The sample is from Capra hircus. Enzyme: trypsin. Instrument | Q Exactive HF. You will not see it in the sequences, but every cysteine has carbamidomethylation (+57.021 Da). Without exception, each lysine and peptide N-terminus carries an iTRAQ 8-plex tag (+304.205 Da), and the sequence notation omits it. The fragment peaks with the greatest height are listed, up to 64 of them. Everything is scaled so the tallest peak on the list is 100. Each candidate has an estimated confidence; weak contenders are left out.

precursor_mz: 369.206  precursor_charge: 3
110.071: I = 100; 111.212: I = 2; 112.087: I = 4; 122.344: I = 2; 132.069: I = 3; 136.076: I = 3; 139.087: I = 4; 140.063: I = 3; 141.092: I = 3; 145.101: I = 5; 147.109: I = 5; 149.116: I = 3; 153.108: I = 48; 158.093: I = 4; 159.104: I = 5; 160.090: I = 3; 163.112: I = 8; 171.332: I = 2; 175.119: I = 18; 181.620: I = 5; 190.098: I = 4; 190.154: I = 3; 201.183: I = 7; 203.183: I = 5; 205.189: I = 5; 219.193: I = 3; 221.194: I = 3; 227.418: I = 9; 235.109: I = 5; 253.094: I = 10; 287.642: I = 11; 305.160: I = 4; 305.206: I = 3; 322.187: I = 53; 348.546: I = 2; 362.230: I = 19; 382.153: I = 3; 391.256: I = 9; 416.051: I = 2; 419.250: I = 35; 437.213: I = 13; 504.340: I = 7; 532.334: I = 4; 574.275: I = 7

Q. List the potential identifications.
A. GGLHDFR
ID confidence: near certain

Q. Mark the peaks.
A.
y_1	175.119
y_2	322.187
y_3	437.213
y_4	574.275
y_4++	287.642
b_1	362.230
b_2	419.250
b_3	532.334
y_1-NH3	158.093
y_2-NH3	305.160
a_2	391.256
a_3	504.340
int(HD)	253.094
imm(H)	110.071
imm(R-NH3)	112.087

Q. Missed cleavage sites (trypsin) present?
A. None were missed.

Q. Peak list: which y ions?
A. y1, y2, y3 and y4.